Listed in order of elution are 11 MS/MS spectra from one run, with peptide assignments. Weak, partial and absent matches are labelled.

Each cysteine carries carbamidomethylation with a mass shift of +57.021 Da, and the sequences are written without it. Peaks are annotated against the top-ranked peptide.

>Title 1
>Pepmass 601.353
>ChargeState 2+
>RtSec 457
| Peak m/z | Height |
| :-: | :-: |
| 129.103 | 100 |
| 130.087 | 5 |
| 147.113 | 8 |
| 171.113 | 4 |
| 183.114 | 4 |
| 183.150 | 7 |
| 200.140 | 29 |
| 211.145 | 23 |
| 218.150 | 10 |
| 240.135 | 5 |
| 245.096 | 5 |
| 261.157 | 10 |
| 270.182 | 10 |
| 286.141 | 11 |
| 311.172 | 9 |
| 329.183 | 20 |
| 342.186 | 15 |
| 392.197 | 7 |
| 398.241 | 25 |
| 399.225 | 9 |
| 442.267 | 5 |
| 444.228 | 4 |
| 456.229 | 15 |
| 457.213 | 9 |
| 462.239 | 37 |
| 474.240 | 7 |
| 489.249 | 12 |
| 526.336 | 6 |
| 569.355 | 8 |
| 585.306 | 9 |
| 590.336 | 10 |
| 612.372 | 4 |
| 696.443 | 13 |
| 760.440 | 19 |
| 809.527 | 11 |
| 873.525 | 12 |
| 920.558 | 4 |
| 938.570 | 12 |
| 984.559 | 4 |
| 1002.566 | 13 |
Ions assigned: none
Interpretation: no peptide assigned

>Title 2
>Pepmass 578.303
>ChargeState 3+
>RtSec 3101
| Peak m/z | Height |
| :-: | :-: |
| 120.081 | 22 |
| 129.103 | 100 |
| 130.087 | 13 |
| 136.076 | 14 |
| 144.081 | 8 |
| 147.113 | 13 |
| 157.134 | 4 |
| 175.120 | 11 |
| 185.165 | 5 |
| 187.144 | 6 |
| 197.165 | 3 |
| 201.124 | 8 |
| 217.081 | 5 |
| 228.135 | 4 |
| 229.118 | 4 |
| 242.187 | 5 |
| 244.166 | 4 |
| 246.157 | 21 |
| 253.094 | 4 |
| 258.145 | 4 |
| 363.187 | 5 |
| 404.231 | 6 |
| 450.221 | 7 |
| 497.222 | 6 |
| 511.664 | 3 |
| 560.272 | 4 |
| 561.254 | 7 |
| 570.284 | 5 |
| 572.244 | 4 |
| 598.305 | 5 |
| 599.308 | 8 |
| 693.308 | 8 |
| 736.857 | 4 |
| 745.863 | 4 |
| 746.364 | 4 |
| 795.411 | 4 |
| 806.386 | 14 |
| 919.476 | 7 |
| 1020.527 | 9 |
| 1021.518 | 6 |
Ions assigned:
147.113  y1 +K
363.187  y3 +SE
450.221  y4 +S
693.308  y6 +DQ
806.386  y7 +L
919.476  y8 +I
1020.527  y9 +T
745.863  y13(2+)
242.187  b2 +LK
129.103  y1-H2O
130.087  y1-NH3
258.145  y2-H2O
560.272  y5-H2O
561.254  y5-NH3
570.284  y10-H2O(2+)
736.857  y13-H2O(2+)
795.411  b7-H2O
120.081  Imm-F
746.364  y13(2+) 13C
Interpretation: LKAFDHTILDQSSEK picked at isotope +1
Confidence: firm

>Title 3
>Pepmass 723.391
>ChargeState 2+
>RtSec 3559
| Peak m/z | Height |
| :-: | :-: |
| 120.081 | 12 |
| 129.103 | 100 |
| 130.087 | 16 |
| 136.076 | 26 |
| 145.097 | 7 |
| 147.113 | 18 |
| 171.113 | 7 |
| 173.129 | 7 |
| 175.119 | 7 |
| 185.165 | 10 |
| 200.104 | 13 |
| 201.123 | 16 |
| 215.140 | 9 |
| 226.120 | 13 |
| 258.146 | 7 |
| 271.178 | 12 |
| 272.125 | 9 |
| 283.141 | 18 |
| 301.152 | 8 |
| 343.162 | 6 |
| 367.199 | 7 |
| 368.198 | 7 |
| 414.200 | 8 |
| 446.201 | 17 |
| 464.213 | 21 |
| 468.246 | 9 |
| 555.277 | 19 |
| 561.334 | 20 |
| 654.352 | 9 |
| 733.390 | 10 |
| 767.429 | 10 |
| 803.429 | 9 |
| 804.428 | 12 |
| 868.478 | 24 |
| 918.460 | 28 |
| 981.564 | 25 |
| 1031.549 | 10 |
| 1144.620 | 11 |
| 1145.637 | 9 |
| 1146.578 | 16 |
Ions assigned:
147.113  y1 +K
367.199  y3 +GY
468.246  y4 +T
555.277  y5 +S
654.352  y6 +V
767.429  y7 +L
868.478  y8 +T
981.564  y9 +I
1144.620  y10 +Y
301.152  b3 +GDK
464.213  b4 +Y
129.103  y1-H2O
130.087  y1-NH3
283.141  b3-H2O
446.201  b4-H2O
136.076  Imm-Y
Interpretation: GDKYITLVSTGYK picked at isotope +1
Confidence: firm

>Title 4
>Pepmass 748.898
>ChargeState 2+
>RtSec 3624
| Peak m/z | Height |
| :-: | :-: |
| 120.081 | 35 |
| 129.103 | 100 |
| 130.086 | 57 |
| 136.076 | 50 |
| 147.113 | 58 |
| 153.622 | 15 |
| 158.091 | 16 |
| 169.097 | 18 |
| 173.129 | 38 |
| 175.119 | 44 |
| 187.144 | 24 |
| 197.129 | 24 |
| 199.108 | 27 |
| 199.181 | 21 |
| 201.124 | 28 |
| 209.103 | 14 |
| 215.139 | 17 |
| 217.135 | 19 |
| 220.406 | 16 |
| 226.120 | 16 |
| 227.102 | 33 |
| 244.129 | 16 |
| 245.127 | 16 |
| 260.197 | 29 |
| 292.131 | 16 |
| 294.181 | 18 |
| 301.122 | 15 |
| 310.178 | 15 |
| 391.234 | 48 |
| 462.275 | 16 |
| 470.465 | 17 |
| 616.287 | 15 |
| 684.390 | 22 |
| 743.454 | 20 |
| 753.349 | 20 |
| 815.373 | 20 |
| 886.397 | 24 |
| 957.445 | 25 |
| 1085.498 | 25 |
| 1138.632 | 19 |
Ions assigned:
147.113  y1 +K
294.181  y2 +F
391.234  y3 +P
462.275  y4 +A
201.124  b2 +TV
616.287  b5 +MHF
753.349  b6 +H
129.103  y1-H2O
130.086  y1-NH3
173.129  a2
120.081  Imm-F
Interpretation: TVMHFHPAIAPFK picked at isotope +1
Confidence: firm

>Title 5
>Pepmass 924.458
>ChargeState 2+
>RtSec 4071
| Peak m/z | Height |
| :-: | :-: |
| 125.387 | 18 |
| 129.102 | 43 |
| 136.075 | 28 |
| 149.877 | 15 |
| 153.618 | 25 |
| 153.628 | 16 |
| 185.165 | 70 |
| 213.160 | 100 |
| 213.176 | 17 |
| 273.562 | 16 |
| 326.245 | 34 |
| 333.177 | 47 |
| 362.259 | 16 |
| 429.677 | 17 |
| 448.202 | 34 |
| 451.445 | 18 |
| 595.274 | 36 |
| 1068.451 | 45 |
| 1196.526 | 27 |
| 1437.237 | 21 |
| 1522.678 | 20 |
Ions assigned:
333.177  y3 +GEK
448.202  y4 +N(+0.98)
595.274  y5 +F
1068.451  y10
1522.678  y13 +YYK
213.160  b2 +VI
326.245  b3 +I
129.102  y1-H2O
185.165  a2
136.075  Imm-Y
Interpretation: VIIYYKDDATAFN(+0.98)GEK
Confidence: good

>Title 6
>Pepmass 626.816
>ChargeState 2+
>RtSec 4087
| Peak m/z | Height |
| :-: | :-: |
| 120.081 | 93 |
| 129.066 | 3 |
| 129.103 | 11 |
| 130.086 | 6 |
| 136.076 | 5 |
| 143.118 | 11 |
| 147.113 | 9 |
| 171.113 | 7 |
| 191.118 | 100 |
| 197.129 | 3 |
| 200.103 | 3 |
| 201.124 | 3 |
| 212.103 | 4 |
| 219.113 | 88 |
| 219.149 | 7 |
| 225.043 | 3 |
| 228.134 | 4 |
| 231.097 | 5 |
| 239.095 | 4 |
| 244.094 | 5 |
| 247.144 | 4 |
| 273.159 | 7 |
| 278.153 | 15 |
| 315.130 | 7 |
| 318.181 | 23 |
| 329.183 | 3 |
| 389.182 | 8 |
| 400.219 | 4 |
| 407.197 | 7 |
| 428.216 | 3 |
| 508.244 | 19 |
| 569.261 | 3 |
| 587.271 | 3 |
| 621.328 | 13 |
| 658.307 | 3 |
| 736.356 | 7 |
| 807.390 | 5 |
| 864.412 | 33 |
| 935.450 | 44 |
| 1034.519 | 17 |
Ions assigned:
147.113  y1 +K
508.244  y4 +AE(+14.02)M(+15.99)
621.328  y5 +I
736.356  y6 +D
807.390  y7 +A
864.412  y8 +G
935.450  y9 +A
1034.519  y10 +V
219.113  b2 +AF
318.181  b3 +V
129.103  y1-H2O
130.086  y1-NH3
191.118  a2
129.066  internal AG
143.118  internal VA-CO
171.113  internal VA
200.103  internal AGA
219.149  internal FV-CO
228.134  internal VAG
244.094  internal GAD
247.144  internal FV
315.130  internal AGAD
120.081  Imm-F
Interpretation: AFVAGADIAE(+14.02)M(+15.99)K
Confidence: good

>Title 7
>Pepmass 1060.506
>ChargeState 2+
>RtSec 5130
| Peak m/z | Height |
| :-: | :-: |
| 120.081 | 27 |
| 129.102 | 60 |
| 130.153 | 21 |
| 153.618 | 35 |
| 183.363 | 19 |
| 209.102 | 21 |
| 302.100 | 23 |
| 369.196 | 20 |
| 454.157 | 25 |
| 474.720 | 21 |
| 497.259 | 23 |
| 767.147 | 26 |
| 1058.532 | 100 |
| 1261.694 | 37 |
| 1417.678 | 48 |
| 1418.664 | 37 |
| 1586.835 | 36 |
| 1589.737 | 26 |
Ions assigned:
1058.532  y10
1417.678  y13 +PDF
1589.737  y15 +GD
129.102  y1-H2O
302.100  internal EGD
120.081  Imm-F
Interpretation: LVSTEGDPDFPVNEGALCAK picked at isotope +1
Confidence: tentative

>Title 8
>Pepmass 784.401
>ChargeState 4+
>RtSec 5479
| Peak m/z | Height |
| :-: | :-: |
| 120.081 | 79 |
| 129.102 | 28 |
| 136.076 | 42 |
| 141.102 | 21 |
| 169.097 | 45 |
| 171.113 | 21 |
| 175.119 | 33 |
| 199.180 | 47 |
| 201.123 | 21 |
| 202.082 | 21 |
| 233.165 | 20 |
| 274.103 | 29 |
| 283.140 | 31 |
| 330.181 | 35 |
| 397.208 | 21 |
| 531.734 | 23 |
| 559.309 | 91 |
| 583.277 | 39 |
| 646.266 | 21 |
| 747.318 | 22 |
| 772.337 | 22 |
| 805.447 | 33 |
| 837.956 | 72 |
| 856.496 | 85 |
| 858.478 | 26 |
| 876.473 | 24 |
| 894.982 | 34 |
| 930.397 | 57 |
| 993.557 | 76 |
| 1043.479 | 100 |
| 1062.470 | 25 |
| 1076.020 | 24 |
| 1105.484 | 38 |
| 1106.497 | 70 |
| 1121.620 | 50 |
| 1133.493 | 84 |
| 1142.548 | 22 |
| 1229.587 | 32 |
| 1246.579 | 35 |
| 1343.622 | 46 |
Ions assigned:
175.119  y1 +R
856.496  y10
993.557  y11 +H
1121.620  y12 +Q
837.956  y18(2+)
894.982  y19(2+) +N
274.103  b3 +TGD
1062.470  b10
531.734  b10(2+)
1133.493  b11 +A
1246.579  b12 +I
930.397  b9-NH3
283.140  internal NPA
Interpretation: TGDITKEDSDAIVNPANSALQHGGGAALAIAR picked at isotope +1
Confidence: good

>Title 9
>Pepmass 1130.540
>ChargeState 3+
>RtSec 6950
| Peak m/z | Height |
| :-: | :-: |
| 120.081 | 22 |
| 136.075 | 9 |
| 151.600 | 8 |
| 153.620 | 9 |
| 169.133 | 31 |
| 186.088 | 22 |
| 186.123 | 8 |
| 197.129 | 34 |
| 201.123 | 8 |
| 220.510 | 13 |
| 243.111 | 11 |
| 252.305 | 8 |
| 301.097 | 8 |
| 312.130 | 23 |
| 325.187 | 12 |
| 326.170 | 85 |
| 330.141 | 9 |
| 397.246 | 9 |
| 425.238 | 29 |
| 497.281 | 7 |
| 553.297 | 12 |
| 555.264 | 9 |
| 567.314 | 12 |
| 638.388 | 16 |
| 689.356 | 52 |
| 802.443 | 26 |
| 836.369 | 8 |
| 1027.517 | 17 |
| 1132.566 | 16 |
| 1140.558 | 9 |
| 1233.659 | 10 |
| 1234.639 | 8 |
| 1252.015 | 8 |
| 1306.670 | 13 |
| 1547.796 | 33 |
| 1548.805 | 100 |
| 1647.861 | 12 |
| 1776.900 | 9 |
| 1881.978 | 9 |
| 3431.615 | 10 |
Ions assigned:
689.356  y7
802.443  y8 +L
1306.670  y13
1027.517  y20(2+)
1140.558  y22(2+) +PE
186.088  b2 +NA
243.111  b3 +G
330.141  b4 +S
312.130  b4-H2O
120.081  Imm-F
136.075  Imm-Y
Interpretation: NAGSIFLGDFSPEPLGDYMAGPNHVLPTSGTAR picked at isotope +1
Confidence: good

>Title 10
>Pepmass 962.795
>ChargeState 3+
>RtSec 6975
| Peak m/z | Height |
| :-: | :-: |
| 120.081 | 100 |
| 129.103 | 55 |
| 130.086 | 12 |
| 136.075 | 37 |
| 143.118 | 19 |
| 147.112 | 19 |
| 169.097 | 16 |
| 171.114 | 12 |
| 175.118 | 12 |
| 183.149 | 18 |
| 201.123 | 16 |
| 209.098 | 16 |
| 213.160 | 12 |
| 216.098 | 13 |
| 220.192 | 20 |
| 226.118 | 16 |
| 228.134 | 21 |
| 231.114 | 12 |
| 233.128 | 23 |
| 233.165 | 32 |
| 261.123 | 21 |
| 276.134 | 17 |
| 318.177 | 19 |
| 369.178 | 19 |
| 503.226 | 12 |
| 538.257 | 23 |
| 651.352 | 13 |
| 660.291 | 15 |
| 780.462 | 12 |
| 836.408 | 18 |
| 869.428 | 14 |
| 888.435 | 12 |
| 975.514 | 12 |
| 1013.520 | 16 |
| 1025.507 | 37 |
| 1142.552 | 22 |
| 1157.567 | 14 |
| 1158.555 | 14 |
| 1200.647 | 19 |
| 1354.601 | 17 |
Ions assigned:
147.112  y1 +K
318.177  y3 +GN
538.257  y5 +GY
651.352  y6 +L
869.428  y8 +MS
1025.507  y10 +GV
1354.601  b11
129.103  y1-H2O
130.086  y1-NH3
261.123  y5-NH3(2+)
233.165  a2
143.118  internal GI-CO
171.114  internal GI
201.123  internal SL
228.134  internal GIG
231.114  internal VM
120.081  Imm-F
136.075  Imm-Y
Interpretation: LFDTDNKEYLDFTSGIGVMSLGYGNK picked at isotope +2
Confidence: good

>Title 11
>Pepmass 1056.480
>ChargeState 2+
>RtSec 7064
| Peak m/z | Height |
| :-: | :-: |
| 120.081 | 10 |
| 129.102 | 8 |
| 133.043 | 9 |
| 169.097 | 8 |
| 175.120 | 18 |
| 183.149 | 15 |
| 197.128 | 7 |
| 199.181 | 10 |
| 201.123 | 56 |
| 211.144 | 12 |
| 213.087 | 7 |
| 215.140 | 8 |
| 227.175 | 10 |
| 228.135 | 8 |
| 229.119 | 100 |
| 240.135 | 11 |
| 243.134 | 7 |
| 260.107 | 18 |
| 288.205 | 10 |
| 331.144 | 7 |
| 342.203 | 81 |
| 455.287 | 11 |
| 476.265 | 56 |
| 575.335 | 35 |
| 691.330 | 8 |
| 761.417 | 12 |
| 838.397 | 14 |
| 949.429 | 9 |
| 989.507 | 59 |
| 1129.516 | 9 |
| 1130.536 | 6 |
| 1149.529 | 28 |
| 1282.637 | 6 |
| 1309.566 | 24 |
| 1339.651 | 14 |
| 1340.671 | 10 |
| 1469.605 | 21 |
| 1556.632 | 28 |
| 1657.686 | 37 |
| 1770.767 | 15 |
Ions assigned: none
Interpretation: no peptide assigned

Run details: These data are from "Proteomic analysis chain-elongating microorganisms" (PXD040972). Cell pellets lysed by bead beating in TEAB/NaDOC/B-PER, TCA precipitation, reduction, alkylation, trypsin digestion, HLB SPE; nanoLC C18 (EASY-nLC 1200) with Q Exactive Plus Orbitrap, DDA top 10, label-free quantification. Experimental condition: organism: Clostridium kluyveri-dominated enrichment culture; material: cell pellet; medium: mineral medium. Proteolytic enzyme: trypsin. Ions fragmented via HCD.